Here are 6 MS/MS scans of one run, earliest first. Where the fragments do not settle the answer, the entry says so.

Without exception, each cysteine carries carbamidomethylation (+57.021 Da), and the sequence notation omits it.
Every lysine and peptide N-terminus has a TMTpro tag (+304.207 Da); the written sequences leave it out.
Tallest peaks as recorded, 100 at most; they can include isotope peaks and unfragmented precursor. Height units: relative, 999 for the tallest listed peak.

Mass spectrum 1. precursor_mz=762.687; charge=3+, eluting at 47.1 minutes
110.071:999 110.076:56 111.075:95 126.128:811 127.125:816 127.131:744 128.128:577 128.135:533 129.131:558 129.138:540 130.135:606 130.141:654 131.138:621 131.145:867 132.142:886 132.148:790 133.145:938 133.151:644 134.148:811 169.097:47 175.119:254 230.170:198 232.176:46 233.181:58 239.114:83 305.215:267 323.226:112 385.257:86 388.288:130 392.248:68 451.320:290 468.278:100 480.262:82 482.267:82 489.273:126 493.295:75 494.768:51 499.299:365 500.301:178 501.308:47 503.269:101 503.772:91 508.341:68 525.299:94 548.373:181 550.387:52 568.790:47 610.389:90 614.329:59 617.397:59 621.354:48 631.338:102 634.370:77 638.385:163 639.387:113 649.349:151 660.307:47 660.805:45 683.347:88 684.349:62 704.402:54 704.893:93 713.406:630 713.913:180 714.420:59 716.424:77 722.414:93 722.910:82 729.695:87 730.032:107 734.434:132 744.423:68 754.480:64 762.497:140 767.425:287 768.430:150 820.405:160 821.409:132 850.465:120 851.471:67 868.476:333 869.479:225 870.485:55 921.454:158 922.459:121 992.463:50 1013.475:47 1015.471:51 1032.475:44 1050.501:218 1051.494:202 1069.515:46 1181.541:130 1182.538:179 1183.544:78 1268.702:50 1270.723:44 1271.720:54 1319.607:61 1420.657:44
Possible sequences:
1) YGLETHMETHS[Phospho]DNPLR as its M+2 isotope - 98%
Formula: C88[13C]7H148N25[15N]2O34PS | Theoretical neutral mass: 2283.0316 Da | Source protein: Ras-responsive element-binding protein 1 (RREB1, Q92766) | Organism: Homo sapiens | Residues the ladder does not order: E8-S11, P14-L15
Assigned peaks: H immonium at 110.071, H immonium 13C at 111.075, reporter at 126.128, reporter at 127.125, reporter at 127.131, reporter at 128.128, reporter at 128.135, reporter at 129.131, reporter at 129.138, reporter at 130.135, reporter at 130.141, reporter at 131.138, reporter at 131.145, reporter at 132.142, reporter at 132.148, reporter at 133.145, reporter at 133.151, reporter at 134.148, y1 at 175.119, int. TH at 239.114, whole tag at 305.215, y3 at 385.257, b1 at 468.278, y4 at 499.299, y4 13C at 500.301, y4 13C2 at 501.308, b6^2 at 503.269, b6^2 13C at 503.772, b2 at 525.299, b7^2 at 568.790, a3 at 610.389, y5 at 614.329, b3 at 638.385, b3 13C at 639.387, y6-H3PO4 at 683.347, y6-H3PO4 13C at 684.349, b4 at 767.425, b4 13C at 768.430, y7-H3PO4 at 820.405, y7-H3PO4 13C at 821.409, b5-H2O at 850.465, b5-H2O 13C at 851.471, b5 at 868.476, b5 13C at 869.479, b5 13C2 at 870.485, y8-H3PO4 at 921.454, y8-H3PO4 13C at 922.459, y9-H3PO4 at 1050.501, y10-H3PO4 at 1181.541, y10-H3PO4 13C at 1182.538, y10-H3PO4 13C2 at 1183.544

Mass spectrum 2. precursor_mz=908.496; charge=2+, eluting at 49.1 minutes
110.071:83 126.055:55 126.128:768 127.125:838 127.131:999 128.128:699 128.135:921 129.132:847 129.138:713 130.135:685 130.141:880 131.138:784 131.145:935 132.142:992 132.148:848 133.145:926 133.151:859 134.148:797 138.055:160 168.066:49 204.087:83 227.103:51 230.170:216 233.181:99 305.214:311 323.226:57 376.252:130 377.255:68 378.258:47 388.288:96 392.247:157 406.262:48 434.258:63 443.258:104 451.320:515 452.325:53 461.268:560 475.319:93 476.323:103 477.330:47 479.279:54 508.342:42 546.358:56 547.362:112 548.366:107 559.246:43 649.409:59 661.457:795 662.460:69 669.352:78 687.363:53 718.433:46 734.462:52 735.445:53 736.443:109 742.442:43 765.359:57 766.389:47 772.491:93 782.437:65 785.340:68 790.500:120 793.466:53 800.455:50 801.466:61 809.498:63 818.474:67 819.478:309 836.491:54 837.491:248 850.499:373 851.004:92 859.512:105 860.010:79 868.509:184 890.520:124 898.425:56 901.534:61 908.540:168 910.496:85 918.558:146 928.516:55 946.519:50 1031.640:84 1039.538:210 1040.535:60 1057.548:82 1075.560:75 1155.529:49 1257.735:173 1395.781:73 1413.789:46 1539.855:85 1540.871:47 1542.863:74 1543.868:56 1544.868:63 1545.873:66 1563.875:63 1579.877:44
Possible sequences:
1) SS[Phospho]PEIQEPIK - 99%
Formula: C65[13C]14H133N14[15N]4O27P | Theoretical neutral mass: 1814.9676 Da | Source protein: RAB11-binding protein RELCH (RELCH, Q9P260) | Organism: Homo sapiens | Residues the ladder does not order: P3-E4, P8-I9
Assigned peaks: reporter at 126.128, reporter at 127.125, reporter at 127.131, reporter at 128.128, reporter at 128.135, reporter at 129.132, reporter at 129.138, reporter at 130.135, reporter at 130.141, reporter at 131.138, reporter at 131.145, reporter at 132.142, reporter at 132.148, reporter at 133.145, reporter at 133.151, reporter at 134.148, whole tag at 305.214, b1 at 392.247, y1 at 451.320, y1 13C at 452.325, b2-H3PO4 at 461.268, b2 at 559.246, y3 at 661.457, y3 13C at 662.460, b4-H3PO4 at 687.363, y4-H2O at 772.491, b4 at 785.340, y4 at 790.500, b5 at 898.425, y5-NH3 at 901.534, y5 at 918.558, y6 at 1031.640, b7-H3PO4 at 1057.548, b7 at 1155.529, y8 at 1257.735

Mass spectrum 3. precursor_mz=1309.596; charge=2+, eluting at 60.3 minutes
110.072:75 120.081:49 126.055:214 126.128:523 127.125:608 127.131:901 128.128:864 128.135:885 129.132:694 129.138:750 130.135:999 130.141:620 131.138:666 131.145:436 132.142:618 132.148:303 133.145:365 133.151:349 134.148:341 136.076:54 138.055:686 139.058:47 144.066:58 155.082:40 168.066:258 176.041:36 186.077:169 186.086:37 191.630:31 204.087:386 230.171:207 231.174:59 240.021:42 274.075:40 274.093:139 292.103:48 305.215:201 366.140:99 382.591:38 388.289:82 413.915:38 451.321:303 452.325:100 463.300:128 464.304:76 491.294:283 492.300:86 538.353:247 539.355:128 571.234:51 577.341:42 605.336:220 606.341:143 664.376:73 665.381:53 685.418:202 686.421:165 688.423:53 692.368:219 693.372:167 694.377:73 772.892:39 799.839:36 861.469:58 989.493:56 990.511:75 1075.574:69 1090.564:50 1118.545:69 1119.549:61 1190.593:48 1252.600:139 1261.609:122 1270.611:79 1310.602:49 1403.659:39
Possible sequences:
1) WNSPAEEGS[Phospho]SDCEVFSK as its M+1 isotope - 50%
2) WNSPAEEGSS[Phospho]DCEVFSK as its M+1 isotope - 45%
Localization is not certain.
Source protein: Heat shock 70 kDa protein 4 (HSPA4, P34932) | Organism: Homo sapiens
Assigned peaks (first sequence): F immonium at 120.081, reporter at 126.128, reporter at 127.125, reporter at 127.131, reporter at 128.128, reporter at 128.135, reporter at 129.132, reporter at 129.138, reporter at 130.135, reporter at 130.141, reporter at 131.138, reporter at 131.145, reporter at 132.142, reporter at 132.148, reporter at 133.145, reporter at 133.151, reporter at 134.148, whole tag at 305.215, y1 at 451.321, y1 13C at 452.325, a1 at 463.300, a1 13C at 464.304, b1 at 491.294, b1 13C at 492.300, y2 at 538.353, y2 13C at 539.355, a2 at 577.341, b2 at 605.336, b2 13C at 606.341, a3 at 664.376, a3 13C at 665.381, y3 at 685.418, y3 13C at 686.421, b3 at 692.368, b3 13C at 693.372, b3 13C2 at 694.377, b6 at 989.493, b7 at 1118.545, b7 13C at 1119.549

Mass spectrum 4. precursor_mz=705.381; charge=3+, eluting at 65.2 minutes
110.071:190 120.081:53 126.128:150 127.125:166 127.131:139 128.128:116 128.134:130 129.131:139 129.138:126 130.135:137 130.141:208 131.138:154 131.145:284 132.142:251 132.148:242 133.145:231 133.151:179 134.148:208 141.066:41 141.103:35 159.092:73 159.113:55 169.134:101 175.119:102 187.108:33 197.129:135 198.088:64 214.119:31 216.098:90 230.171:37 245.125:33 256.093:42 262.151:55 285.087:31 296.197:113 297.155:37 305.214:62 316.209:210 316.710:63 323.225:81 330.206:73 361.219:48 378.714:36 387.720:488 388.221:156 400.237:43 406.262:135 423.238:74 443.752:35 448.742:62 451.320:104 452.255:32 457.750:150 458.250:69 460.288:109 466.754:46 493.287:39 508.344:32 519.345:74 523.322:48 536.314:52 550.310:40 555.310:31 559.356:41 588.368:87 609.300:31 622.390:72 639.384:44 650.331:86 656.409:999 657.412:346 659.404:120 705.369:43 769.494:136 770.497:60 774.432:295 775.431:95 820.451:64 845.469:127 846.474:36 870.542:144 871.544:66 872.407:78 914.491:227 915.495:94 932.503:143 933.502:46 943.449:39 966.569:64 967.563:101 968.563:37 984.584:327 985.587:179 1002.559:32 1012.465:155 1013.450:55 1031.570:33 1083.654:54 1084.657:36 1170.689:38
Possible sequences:
1) TLS[Phospho]ADASVNTLPVVVSR as its M+1 isotope - 99%
Formula: C82[13C]7H155N22[15N]2O32P | Theoretical neutral mass: 2112.1152 Da | Source protein: La-related protein 4B (LARP4B, Q92615) | Organism: Homo sapiens | Residues the ladder does not order: S3-D5
Assigned peaks: reporter at 126.128, reporter at 127.125, reporter at 127.131, reporter at 128.128, reporter at 128.134, reporter at 129.131, reporter at 129.138, reporter at 130.135, reporter at 130.141, reporter at 131.138, reporter at 131.145, reporter at 132.142, reporter at 132.148, reporter at 133.145, reporter at 133.151, reporter at 134.148, int. SV-CO at 159.113, int. PV-CO at 169.134, y1 at 175.119, int. SV at 187.108, int. PV at 197.129, int. NT-H2O at 198.088, int. VN at 214.119, int. NT at 216.098, y2-NH3 at 245.125, y2 at 262.151, int. PVV at 296.197, whole tag at 305.214, y3 at 361.219, b1 at 406.262, y4 at 460.288, b2 at 519.345, y5 at 559.356, b3-H3PO4 at 588.368, y6-NH3 at 639.384, y6 at 656.409, y6 13C at 657.412, b4-H3PO4 at 659.404, y7 at 769.494, y7 13C at 770.497, b5-H3PO4 at 774.432, b5-H3PO4 13C at 775.431, b6-H3PO4 at 845.469, b6-H3PO4 13C at 846.474, y8 at 870.542, y8 13C at 871.544, b5 at 872.407, b7-H3PO4 at 932.503, b7-H3PO4 13C at 933.502, b6 at 943.449, y9-H2O at 966.569, y9-NH3 at 967.563, y9-NH3 13C at 968.563, y9 at 984.584, y9 13C at 985.587, b7-H2O at 1012.465, b8-H3PO4 at 1031.570, y10 at 1083.654, y10 13C at 1084.657, y11 at 1170.689

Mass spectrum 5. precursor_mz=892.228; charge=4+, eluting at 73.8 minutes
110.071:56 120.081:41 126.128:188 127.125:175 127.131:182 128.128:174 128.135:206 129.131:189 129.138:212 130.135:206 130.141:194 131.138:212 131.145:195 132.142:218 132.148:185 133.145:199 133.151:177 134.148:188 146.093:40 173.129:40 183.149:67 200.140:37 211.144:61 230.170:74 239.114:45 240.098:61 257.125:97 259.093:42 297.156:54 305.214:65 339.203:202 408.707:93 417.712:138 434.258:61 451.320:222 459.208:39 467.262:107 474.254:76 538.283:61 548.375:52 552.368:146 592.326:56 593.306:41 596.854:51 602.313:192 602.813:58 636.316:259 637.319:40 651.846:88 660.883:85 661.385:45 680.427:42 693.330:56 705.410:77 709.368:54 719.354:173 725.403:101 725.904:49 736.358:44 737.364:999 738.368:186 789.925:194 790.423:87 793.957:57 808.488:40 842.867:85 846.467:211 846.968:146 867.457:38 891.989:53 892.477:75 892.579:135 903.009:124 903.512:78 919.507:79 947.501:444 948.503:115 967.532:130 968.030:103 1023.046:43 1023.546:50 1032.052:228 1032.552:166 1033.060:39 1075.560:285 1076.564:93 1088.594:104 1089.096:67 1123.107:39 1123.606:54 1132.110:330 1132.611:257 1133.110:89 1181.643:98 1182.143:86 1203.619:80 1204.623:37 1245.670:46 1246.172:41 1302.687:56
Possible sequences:
1) ESDTPLQQVSIEEILEEQRVEQQTK as its M+1 isotope - 99%
Formula: C140[13C]14H256N36[15N]4O55 | Theoretical neutral mass: 3563.8816 Da | Source protein: U6 snRNA-associated Sm-like protein LSm1 (LSM1, O15116) | Organism: Homo sapiens | Residues the ladder does not order: S2-D3, P5-L6, R19-E21
Assigned peaks: reporter at 126.128, reporter at 127.125, reporter at 127.131, reporter at 128.128, reporter at 128.135, reporter at 129.131, reporter at 129.138, reporter at 130.135, reporter at 130.141, reporter at 131.138, reporter at 131.145, reporter at 132.142, reporter at 132.148, reporter at 133.145, reporter at 133.151, reporter at 134.148, int. PL-CO at 183.149, int. PL at 211.144, int. QQ at 257.125, int. EE at 259.093, whole tag at 305.214, int. PLQ at 339.203, b1 at 434.258, y1 at 451.320, int. SIEE at 459.208, int. PLQQ at 467.262, y2 at 552.368, y7^2 at 596.854, b3 at 636.316, b3 13C at 637.319, y8^2 at 660.883, y8^2 13C at 661.385, y3 at 680.427, a4 at 709.368, b4-H2O at 719.354, y9^2 at 725.403, y9^2 13C at 725.904, b4 at 737.364, b4 13C at 738.368, y10^2 at 789.925, y10^2 13C at 790.423, y4 at 808.488, y11^2 at 846.467, y11^2 13C at 846.968, y12^2 at 903.009, y12^2 13C at 903.512, a6 at 919.507, b6 at 947.501, b6 13C at 948.503, y13^2 at 967.532, y13^2 13C at 968.030, y14-H2O^2 at 1023.046, y14-H2O^2 13C at 1023.546, y14^2 at 1032.052, y14^2 13C at 1032.552, y14^2 13C2 at 1033.060, b7 at 1075.560, b7 13C at 1076.564, y15^2 at 1088.594, y15^2 13C at 1089.096, y16-H2O^2 at 1123.107, y16-H2O^2 13C at 1123.606, y16^2 at 1132.110, y16^2 13C at 1132.611, y16^2 13C2 at 1133.110, y17^2 at 1181.643, y17^2 13C at 1182.143, b8 at 1203.619, b8 13C at 1204.623, y18^2 at 1245.670, y18^2 13C at 1246.172, b9 at 1302.687

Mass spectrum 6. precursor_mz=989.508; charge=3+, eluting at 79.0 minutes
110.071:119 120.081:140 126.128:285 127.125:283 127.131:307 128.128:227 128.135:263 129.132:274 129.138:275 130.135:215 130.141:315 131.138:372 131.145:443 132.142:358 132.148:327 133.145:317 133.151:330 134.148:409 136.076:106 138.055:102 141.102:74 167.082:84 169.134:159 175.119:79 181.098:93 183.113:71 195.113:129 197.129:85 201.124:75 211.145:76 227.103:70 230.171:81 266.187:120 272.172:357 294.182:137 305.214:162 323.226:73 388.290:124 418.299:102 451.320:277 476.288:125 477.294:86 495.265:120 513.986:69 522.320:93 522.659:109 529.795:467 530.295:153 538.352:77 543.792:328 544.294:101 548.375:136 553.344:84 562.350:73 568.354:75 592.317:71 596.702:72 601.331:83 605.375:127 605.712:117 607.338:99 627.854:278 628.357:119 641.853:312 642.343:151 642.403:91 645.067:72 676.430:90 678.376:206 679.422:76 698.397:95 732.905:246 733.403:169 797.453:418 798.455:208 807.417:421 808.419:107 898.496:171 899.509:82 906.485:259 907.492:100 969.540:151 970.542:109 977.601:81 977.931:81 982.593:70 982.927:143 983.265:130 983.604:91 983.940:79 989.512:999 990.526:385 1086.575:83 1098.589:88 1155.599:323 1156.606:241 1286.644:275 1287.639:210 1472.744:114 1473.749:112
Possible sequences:
1) TNSAEVT[Phospho]PPVLSVMGEATPVSIEPR as its M+1 isotope - 99%
Formula: C119[13C]7H211N30[15N]2O45PS | Theoretical neutral mass: 2964.4840 Da | Source protein: Mitotic deacetylase-associated SANT domain protein (MIDEAS, Q6PJG2) | Organism: Homo sapiens | Residues the ladder does not order: T1-S3, T7-L11, S12-V13, P19-V20, S21-E23
Assigned peaks: reporter at 126.128, reporter at 127.125, reporter at 127.131, reporter at 128.128, reporter at 128.135, reporter at 129.132, reporter at 129.138, reporter at 130.135, reporter at 130.141, reporter at 131.138, reporter at 131.145, reporter at 132.142, reporter at 132.148, reporter at 133.145, reporter at 133.151, reporter at 134.148, y1 at 175.119, y2 at 272.172, int. PPV at 294.182, whole tag at 305.214, y5 at 601.331, b3 at 607.338, b4 at 678.376, y7 at 797.453, y7 13C at 798.455, b5 at 807.417, b5 13C at 808.419, y8 at 898.496, b6 at 906.485, b6 13C at 907.492, y9 at 969.540, y9 13C at 970.542, b8-H3PO4 at 1086.575, y10 at 1098.589, y11 at 1155.599, y11 13C at 1156.606, y12 at 1286.644, y12 13C at 1287.639, y14 at 1472.744, y14 13C at 1473.749

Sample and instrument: Material from Homo sapiens was analysed. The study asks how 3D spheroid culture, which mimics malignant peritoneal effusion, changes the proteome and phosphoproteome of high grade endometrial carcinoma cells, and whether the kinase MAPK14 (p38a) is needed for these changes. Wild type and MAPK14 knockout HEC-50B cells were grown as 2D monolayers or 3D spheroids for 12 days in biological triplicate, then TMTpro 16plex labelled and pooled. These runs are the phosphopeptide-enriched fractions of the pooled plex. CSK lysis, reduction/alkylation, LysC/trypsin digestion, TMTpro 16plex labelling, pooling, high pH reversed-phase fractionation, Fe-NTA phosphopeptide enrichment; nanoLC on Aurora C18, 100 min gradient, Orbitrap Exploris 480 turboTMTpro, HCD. Peptides were produced with trypsin as the protease. Acquired on Orbitrap Exploris 480 with HCD.